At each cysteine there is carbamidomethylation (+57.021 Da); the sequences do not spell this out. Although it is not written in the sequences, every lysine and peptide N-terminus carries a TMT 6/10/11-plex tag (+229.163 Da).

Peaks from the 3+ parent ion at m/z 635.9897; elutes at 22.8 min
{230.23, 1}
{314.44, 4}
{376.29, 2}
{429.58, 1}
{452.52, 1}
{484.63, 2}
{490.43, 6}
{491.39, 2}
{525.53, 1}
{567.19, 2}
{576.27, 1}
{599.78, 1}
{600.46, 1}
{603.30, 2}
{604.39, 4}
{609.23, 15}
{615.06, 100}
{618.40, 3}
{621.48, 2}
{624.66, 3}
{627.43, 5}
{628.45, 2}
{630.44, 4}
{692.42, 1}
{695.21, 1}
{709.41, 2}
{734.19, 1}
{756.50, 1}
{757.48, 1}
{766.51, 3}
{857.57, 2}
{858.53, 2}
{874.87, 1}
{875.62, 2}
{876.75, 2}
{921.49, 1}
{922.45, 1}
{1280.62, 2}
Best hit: EWM[+15.9949]TQQTEHNK
Confidence: 0.90
Also possible: nothing close
Elemental formula: C76[13C]8H130N20[15N]2O26S
Error: +0.9 ppm
Explained intensity: 16%
From protein: ATP-dependent RNA helicase SUPV3L1, mitochondrial (SUPV3L1, Q8IYB8)
Precursor neutral mass: 1904.947 Da
Annotated peaks:
314.44	y3^2
376.29	y1
490.43	y2
491.39	y2 isotope
627.43	y3
628.45	y3 isotope
630.44	precursor-H2O^3
692.42	b3
857.57	y5
921.49	b5

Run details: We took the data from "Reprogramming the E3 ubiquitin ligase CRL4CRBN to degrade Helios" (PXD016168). The specimen is from Homo sapiens. Experimental condition: run type: fraction series; strain: Jurkat; material: cells; health: T-cell acute lymphoblastic leukemia cell line; time: 4 hours; tmt channels: vehicle (DMSO) x3, ALV1 1 µM, ALV2 1 µM; fraction: 16. Proteins were cut into peptides with trypsin. Acquired on Orbitrap Fusion Lumos with CID. Low-resolution MS/MS; allow 0.5 m/z on fragment masses.